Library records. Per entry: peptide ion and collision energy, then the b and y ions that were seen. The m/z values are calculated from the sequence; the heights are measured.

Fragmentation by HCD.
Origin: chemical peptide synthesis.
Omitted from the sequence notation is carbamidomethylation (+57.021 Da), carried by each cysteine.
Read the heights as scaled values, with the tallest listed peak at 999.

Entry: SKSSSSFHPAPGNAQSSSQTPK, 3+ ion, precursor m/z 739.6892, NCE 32
147.113 50 y1
216.134 649 b2
244.166 509 y2
303.166 100 b3
345.213 80 y3
424.698 160 b8^2
473.225 110 b9^2
508.743 270 b10^2
560.304 70 y5
601.294 699 y12^2
642.802 100 b13^2
647.336 110 y6
678.321 90 b14^2
685.339 210 y14^2
711.331 80 b7
734.368 460 y7
742.350 40 b15^2
753.868 100 y15^2
848.390 450 b8
862.427 190 y8
914.435 80 y18^2
933.464 110 y9
957.951 180 y19^2
1001.467 999 y20^2
1016.480 290 b10
1047.506 50 y10
1104.528 90 y11
1201.581 649 y12
1272.618 60 y13
1369.671 370 y14

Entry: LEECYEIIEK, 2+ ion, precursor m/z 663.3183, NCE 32
147.113 180 y1
243.134 999 b2
276.155 290 y2
372.177 120 b3
389.239 400 y3
397.718 20 y6^2
477.734 70 y7^2
502.324 280 y4
532.207 30 b4
542.255 10 y8^2
631.366 250 y5
695.271 150 b5
794.429 350 y6
824.313 70 b6
937.397 60 b7
954.460 310 y7
1083.503 589 y8
1212.545 170 y9

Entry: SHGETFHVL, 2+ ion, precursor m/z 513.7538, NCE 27
225.098 440 b2
231.170 90 y2
282.120 30 b3
368.229 60 y3
398.672 999 b7^2
411.162 20 b4
448.206 380 b8^2
470.238 140 y8^2
512.210 20 b5
515.298 10 y4
616.345 20 y5
659.278 150 b6
745.388 10 y6
796.337 120 b7
802.409 230 y7